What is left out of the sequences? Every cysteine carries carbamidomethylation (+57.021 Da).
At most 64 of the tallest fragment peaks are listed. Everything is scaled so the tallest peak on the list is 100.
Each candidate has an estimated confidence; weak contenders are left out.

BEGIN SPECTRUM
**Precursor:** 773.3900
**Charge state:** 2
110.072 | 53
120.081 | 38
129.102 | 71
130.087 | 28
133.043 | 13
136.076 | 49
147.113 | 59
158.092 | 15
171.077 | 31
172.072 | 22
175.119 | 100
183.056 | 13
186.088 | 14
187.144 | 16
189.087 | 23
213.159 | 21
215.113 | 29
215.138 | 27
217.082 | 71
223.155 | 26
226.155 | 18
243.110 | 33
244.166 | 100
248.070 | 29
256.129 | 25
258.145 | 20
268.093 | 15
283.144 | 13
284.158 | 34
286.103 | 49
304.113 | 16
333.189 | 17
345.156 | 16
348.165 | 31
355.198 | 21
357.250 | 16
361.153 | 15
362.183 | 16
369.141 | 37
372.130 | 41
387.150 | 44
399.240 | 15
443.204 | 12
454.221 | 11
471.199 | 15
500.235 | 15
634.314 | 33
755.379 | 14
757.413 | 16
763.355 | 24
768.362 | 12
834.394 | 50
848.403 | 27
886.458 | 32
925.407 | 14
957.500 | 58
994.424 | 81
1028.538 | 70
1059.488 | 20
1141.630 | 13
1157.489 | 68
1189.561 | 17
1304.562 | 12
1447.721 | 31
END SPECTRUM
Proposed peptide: TDSTLAAENANTLPK
Estimated confidence: 0.99
Could also be: none found
Modifications: none | Calculated monoisotopic mass: 1544.7682 Da | Precursor mass error: -1.8 ppm | Explained intensity: 35% | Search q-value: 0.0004
Identified fragments: 129.10 [y1-H2O]; 130.09 [y1-NH3]; 147.11 [y1]; 189.09 [a2]; 217.08 [b2]; 226.16 [y2-H2O]; 244.17 [y2]; 286.10 [b3-H2O]; 304.11 [b3]; 357.25 [y3]; 387.15 [b4-H2O]; 500.24 [b5-H2O]; 757.41 [y7]; 886.46 [y8]; 957.50 [y9]; 1028.54 [y10]; 1141.63 [y11]

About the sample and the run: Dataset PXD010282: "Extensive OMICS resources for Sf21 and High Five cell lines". Species listed for the study: Spodoptera frugiperda and Trichoplusia ni. Recorded for this sample: strain: Sf21; material: cells; extract: tryptic peptides, high pH reversed-phase prefractionated; method: MaxQuant Andromeda peak list, HCD FTMS. enzyme=trypsin. Peaks come from MaxQuant's processed lists, in which most multiply charged fragments are given as 1+.